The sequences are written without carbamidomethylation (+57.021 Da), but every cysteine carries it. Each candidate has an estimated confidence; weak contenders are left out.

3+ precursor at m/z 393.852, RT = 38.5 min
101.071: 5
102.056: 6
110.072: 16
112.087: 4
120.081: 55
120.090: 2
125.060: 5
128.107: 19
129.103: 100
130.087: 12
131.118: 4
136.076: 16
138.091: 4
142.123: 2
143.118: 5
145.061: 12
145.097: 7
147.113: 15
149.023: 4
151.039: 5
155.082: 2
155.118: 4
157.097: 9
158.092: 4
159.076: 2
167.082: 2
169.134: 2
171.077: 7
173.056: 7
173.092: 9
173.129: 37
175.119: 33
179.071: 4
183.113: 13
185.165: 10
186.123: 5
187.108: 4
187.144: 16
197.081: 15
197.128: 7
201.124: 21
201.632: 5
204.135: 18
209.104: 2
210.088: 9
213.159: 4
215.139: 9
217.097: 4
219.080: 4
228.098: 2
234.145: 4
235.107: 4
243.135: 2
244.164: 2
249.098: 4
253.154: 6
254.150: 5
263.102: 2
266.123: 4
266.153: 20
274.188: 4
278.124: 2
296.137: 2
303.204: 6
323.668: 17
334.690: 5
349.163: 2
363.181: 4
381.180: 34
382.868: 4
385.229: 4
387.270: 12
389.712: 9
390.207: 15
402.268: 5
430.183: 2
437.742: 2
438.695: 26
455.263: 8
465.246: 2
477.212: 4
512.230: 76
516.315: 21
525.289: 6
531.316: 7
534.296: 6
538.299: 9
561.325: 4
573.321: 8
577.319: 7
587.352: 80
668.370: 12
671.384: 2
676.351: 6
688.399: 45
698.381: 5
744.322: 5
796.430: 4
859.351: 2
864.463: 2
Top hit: GVFDDDEARR
Match probability: 0.99
Modifications: none; Monoisotopic mass: 1178.5316 Da; Matched intensity: 37%; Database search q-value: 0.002; Termini: one end was not made by the enzyme; Residues the ladder does not order: G1-V2, A8-R9
Explained peaks: imm E (102.056); imm R-NH3 (112.087); imm F (120.081); a2+ (129.103); b2+ (157.097); y1-NH3+ (158.092); y1+ (175.119); y3++ (201.632); y4++ (266.153); y5++ (323.668); y6++ (381.180); y3-NH3+ (385.229); y7-NH3++ (430.183); y7++ (438.695); y8++ (512.230); y6-NH3+ (744.322); y7-NH3+ (859.351)

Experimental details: Digested with trypsin. MS/MS on Q Exactive HF, fragmentation by HCD.